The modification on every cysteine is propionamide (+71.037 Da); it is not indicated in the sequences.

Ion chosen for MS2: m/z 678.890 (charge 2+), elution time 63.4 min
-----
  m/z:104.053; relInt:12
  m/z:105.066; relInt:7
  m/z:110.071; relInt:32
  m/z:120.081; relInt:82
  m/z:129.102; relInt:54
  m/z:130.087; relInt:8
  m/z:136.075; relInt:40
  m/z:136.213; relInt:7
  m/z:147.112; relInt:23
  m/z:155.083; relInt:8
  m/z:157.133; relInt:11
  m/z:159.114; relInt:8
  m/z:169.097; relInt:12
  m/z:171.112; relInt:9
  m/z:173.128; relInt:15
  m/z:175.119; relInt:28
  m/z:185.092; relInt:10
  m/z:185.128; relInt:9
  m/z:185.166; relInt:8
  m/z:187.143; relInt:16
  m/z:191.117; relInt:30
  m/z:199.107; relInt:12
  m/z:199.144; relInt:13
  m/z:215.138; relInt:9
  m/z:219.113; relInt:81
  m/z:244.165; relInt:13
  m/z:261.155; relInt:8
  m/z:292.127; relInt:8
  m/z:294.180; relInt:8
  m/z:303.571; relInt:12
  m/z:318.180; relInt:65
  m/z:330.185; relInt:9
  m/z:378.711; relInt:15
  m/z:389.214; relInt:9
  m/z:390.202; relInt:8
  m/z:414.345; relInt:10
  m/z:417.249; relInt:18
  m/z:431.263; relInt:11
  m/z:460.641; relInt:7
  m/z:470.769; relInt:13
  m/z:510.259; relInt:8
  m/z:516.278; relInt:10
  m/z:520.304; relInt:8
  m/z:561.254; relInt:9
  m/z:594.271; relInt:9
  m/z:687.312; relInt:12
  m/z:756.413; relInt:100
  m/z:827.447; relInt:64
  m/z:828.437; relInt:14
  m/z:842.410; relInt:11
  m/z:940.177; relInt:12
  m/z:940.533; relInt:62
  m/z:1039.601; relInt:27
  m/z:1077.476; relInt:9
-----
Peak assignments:
* 756.413 = y6
* 120.081 = F immonium
* 219.113 = b2
* 318.180 = b3
* 827.447 = y7
* 940.533 = y8
* 110.071 = H immonium
* 191.117 = a2
* 175.119 = y1
* 1039.601 = y9
* 417.249 = b4
* 378.711 = y6++
* 470.769 = y8++
* 199.144 = VV internal
* 169.097 = AP internal
* 157.133 = LA-CO internal
* 185.128 = LA internal
* 520.304 = y9++
Potential peptides: {"AFVVLAPHFLSR": "99%"}
Monoisotopic mass: 1355.7714 Da | Intensity explained: 60% | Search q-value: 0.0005 | Order not fixed by the main ion series: A1-F2, P7-S11

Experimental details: Sample from Bos taurus. Enzyme: trypsin. The instrument used was Q Exactive HF.